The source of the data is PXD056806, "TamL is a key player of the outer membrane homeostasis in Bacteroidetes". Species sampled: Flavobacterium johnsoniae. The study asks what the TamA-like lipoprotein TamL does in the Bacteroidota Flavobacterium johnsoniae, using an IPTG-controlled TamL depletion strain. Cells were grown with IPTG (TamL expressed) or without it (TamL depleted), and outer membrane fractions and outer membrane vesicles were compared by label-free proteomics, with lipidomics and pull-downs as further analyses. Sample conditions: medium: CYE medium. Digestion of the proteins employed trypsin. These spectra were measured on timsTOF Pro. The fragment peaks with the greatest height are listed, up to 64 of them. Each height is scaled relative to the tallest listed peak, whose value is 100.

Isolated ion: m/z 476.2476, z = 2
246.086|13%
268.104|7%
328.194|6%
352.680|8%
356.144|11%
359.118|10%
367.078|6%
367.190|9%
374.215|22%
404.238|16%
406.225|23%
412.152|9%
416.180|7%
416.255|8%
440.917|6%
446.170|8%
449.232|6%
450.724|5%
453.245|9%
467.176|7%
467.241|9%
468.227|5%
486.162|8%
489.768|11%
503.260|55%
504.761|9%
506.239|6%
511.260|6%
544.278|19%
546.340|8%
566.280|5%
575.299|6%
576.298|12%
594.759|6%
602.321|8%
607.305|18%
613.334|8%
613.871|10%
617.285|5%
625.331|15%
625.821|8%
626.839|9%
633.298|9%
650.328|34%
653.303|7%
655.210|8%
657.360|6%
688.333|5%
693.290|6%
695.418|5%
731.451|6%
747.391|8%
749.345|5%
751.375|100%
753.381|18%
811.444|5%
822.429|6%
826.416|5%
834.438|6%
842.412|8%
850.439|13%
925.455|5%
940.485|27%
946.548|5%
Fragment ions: 374.22 (y4), 503.26 (y5 +E), 650.33 (y6 +F), 751.38 (y7 +T), 850.44 (y8 +V), 449.23 (b4), 633.30 (y6-NH3), 367.19 (y7-H2O^2+), 688.33 (b7-H2O), 467.24 (p-H2O^2+)
Assignment: TVTFEAGAR
How sure: secure, 99%
Modified residues: none
Error: -1.6 ppm
Cleavages seen: 5 of 8
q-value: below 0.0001
Observed mass: 950.481 Da
Order taken from the database: A6-R9